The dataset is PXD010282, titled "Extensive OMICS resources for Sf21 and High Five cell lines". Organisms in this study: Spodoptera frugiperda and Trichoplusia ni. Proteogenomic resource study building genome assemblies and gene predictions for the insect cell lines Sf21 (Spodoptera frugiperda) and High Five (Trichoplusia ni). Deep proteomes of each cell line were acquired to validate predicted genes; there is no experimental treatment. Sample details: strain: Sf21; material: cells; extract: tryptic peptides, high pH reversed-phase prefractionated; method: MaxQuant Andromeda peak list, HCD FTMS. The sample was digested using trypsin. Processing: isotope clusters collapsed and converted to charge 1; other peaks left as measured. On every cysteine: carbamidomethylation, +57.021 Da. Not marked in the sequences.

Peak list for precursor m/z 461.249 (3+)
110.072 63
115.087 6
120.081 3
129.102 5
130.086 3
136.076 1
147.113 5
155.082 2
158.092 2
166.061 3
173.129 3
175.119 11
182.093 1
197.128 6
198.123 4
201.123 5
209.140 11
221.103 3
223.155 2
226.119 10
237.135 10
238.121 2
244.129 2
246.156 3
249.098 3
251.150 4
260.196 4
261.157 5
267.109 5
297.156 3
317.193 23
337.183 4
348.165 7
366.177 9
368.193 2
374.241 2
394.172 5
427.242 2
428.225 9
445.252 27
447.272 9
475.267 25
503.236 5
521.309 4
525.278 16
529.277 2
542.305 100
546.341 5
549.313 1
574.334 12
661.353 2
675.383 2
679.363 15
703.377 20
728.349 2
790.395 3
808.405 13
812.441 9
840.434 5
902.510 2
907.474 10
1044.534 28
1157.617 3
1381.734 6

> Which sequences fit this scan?
[-17.0265]-QLIHVEHPQAAR
Match probability: 99%

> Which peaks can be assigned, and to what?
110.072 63 immonium H
115.087 6 n/a
120.081 3 n/a
129.102 5 n/a
130.086 3 n/a
136.076 1 n/a
147.113 5 n/a
155.082 2 n/a
158.092 2 y1-NH3
166.061 3 n/a
173.129 3 n/a
175.119 11 y1
182.093 1 n/a
197.128 6 a2
198.123 4 internal-PQ-CO
201.123 5 n/a
209.140 11 internal-HV-CO
221.103 3 n/a
223.155 2 internal-IH-CO
226.119 10 internal-PQ
237.135 10 internal-HV
238.121 2 n/a
244.129 2 n/a
246.156 3 y2
249.098 3 internal-EH-H2O
251.150 4 internal-IH
260.196 4 n/a
261.157 5 n/a
267.109 5 internal-EH
297.156 3 internal-PQA
317.193 23 y3
337.183 4 n/a
348.165 7 internal-HVE-H2O
366.177 9 internal-HVE
368.193 2 internal-PQAA
374.241 2 n/a
394.172 5 n/a
427.242 2 y4-H2O
428.225 9 y4-NH3
445.252 27 y4
447.272 9 a4
475.267 25 b4
503.236 5 internal-HVEH
521.309 4 n/a
525.278 16 y5-NH3
529.277 2 n/a
542.305 100 y5
546.341 5 a5
549.313 1 n/a
574.334 12 b5
661.353 2 n/a
675.383 2 a6
679.363 15 y6
703.377 20 b6
728.349 2 n/a
790.395 3 y7-H2O
808.405 13 y7
812.441 9 a7
840.434 5 b7
902.510 2 n/a
907.474 10 y8
1044.534 28 y9
1157.617 3 y10
1381.734 6 prec